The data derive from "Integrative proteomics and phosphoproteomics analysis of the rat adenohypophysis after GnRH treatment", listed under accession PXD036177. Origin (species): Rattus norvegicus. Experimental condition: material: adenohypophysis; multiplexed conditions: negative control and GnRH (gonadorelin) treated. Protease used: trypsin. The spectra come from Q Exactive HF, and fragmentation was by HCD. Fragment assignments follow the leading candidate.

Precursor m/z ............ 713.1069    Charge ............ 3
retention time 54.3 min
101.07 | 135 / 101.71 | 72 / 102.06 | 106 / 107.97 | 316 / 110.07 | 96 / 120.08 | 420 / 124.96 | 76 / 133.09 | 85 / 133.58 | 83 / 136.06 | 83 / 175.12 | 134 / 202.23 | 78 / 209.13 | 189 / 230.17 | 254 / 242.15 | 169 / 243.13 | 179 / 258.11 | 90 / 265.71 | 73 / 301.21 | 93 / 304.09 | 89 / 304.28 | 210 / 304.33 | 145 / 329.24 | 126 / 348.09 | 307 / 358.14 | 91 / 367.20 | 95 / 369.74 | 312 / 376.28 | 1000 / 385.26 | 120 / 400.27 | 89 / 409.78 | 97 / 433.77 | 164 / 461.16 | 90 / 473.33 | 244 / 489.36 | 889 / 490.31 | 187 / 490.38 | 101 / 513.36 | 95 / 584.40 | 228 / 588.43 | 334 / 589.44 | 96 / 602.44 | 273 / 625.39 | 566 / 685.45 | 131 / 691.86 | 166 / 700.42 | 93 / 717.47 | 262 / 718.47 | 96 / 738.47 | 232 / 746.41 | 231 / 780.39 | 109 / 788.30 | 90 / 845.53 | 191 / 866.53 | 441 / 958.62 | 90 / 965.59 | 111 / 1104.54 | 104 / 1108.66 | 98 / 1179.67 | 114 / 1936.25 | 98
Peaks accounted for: 101.07 immonium Q, 102.06 immonium E, 230.17 tag ion, 301.21 b1, 376.28 y1, 489.36 y2, 588.43 y3, 625.39 b5, 700.42 y10++, 717.47 y4, 738.47 b6, 845.53 y5, 866.53 b7, 958.62 y6, 1108.66 b9
Possible sequences:
* [TMT6plex]-APGAVLQIEALQEVLK[TMT6plex]	0.99
PTMs: a TMT 6/10/11-plex tag on the N-terminus and a TMT 6/10/11-plex tag on K16 | Calculated mass: 2136.2924 Da | Precursor mass error: +3.0 ppm | Matched intensity: 42% | Bonds covered: 11 of 15 | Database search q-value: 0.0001 | Stretches of unproven order: P2-V5, I8-E9